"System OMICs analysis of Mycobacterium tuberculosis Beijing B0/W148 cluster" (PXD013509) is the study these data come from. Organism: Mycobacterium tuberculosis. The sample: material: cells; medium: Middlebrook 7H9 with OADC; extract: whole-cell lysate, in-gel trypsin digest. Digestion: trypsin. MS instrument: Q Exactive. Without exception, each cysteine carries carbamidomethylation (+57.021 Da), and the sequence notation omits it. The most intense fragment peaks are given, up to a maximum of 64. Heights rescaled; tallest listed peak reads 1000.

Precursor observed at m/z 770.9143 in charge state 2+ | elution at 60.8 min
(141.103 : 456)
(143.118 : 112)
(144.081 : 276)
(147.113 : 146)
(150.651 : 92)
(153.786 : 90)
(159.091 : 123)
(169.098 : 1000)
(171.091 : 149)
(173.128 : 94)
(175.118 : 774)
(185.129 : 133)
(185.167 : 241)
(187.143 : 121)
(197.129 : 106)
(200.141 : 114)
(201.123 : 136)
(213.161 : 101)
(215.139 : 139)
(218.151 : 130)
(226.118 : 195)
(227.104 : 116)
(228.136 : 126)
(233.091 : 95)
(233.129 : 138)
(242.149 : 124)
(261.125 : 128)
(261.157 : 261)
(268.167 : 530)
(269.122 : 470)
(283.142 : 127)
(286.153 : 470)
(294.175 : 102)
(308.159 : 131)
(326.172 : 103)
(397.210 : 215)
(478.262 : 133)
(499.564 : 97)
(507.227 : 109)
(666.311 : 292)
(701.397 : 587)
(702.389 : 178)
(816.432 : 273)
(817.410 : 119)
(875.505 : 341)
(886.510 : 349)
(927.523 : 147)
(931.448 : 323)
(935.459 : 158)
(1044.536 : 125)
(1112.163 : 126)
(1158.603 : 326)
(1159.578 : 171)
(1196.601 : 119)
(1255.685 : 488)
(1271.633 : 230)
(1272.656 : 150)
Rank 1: ERPPADQLAAFLGR - 0.90
Modified residues: none
Monoisotopic mass: 1539.8158 Da
Residues whose order the peaks leave open: E1-R2, P3-D6, Q7-F11, L12-G13
Assignments:
m/z 175.118: y1
m/z 1255.685: y12
m/z 269.122: b2-NH3
m/z 286.153: b2
m/z 875.505: y8
m/z 666.311: b6
m/z 1044.536: y10-NH3
m/z 1196.601: b11